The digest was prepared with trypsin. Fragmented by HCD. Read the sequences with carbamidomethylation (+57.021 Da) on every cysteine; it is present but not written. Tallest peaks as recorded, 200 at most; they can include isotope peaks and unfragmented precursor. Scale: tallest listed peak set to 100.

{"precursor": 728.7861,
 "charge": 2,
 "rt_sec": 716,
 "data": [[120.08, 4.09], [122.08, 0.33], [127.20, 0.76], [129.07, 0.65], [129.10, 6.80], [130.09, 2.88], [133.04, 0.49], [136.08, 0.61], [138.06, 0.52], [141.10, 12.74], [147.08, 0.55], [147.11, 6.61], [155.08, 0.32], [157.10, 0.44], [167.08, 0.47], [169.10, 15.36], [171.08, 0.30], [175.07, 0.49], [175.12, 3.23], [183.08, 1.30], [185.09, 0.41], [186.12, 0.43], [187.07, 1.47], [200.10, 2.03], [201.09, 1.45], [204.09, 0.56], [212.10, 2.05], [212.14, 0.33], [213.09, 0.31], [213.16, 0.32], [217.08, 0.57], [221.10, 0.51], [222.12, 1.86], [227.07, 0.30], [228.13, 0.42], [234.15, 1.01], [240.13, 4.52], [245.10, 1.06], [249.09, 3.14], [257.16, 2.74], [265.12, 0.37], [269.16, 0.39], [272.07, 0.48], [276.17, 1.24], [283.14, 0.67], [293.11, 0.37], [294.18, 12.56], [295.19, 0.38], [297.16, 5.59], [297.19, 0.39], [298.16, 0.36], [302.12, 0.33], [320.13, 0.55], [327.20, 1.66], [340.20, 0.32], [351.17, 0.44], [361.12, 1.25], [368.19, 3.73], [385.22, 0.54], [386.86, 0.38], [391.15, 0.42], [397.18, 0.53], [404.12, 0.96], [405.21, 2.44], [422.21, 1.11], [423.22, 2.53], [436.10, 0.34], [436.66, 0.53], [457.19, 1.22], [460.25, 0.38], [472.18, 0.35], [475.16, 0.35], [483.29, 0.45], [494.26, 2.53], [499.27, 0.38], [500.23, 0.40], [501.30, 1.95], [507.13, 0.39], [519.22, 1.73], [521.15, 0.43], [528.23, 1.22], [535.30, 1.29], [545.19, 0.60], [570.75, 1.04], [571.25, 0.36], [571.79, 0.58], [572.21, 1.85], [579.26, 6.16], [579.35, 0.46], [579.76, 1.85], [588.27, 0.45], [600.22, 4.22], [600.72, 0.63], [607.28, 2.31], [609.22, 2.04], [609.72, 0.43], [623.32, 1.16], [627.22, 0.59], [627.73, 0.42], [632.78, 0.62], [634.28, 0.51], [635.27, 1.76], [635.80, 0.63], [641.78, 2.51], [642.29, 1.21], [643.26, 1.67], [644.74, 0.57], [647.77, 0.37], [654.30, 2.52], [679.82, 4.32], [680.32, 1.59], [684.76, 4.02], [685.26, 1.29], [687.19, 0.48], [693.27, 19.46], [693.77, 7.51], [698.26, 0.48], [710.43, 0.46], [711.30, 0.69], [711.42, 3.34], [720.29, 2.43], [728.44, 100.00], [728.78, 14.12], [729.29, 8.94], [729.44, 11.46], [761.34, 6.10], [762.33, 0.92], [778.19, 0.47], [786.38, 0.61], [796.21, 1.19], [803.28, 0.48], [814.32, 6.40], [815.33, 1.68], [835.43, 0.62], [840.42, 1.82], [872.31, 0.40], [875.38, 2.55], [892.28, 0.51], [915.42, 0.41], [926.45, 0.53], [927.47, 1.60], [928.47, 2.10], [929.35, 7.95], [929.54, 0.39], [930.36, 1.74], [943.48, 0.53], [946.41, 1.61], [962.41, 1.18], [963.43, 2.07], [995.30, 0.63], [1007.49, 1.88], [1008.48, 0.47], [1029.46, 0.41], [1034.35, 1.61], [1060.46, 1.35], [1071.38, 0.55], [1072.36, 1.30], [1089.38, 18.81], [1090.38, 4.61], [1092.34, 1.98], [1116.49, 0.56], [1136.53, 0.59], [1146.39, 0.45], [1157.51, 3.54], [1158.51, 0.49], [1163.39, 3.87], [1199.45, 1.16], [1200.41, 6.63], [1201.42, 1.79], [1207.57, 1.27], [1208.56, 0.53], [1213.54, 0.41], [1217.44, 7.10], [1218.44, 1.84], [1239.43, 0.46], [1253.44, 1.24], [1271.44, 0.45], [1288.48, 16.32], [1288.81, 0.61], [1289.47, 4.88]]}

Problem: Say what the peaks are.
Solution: [(120.08, "immonium F"), (129.10, "y1-H2O"), (130.09, "y1-NH3"), (133.04, "immonium C(cam)"), (141.10, "a2"), (147.11, "y1"), (169.10, "b2"), (183.08, "int(AE-H2O)"), (200.10, "int(AQ)"), (201.09, "int(AE)"), (212.14, "a3"), (222.12, "b3-H2O"), (240.13, "b3"), (276.17, "y2-H2O"), (294.18, "y2"), (295.19, "y2 iso1"), (297.16, "int(PAQ)"), (340.20, "a4"), (351.17, "b4-NH3"), (361.12, "int(CAE)"), (368.19, "b4"), (404.12, "int(QCD)"), (405.21, "y3-H2O"), (423.22, "y3"), (457.19, "int(PAQC)"), (475.16, "int(AQCD)"), (494.26, "y4"), (500.23, "a5"), (507.13, "int(DCCA)"), (521.15, "int(CCAE)"), (528.23, "b5"), (545.19, "y8²⁺"), (572.21, "int(PAQCD)"), (600.22, "y9-H2O²⁺"), (600.72, "y9-H2O²⁺ iso1"), (609.22, "y9²⁺"), (609.72, "y9²⁺ iso1"), (643.26, "b6"), (644.74, "y10²⁺"), (654.30, "y5"), (684.76, "y11-NH3²⁺"), (685.26, "y11-NH3²⁺ iso1"), (693.27, "y11²⁺"), (693.77, "y11²⁺ iso1"), (803.28, "b7"), (814.32, "y6"), (815.33, "y6 iso1"), (929.35, "y7"), (930.36, "y7 iso1"), (1034.35, "b9"), (1071.38, "y8-H2O"), (1072.36, "y8-NH3"), (1089.38, "y8"), (1090.38, "y8 iso1"), (1163.39, "b10"), (1200.41, "y9-NH3"), (1201.42, "y9-NH3 iso1"), (1217.44, "y9"), (1218.44, "y9 iso1"), (1288.48, "y10"), (1289.47, "y10 iso1")]

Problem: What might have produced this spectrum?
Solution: APAQCDCCAEFK
Estimated confidence: secure
Not ruled out: none close

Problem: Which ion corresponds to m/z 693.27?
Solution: m/z 693.27 represents y11²⁺, namely the last 11 residues (PAQCDCCAEFK), charge 2+.

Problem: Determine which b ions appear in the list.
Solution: b2, b3, b4, b5, b6, b7, b9 and b10.

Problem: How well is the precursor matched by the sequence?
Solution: Compared with the calculated m/z (728.7863), the error amounts to -0.3 ppm.

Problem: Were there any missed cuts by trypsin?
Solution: The peptide contains none.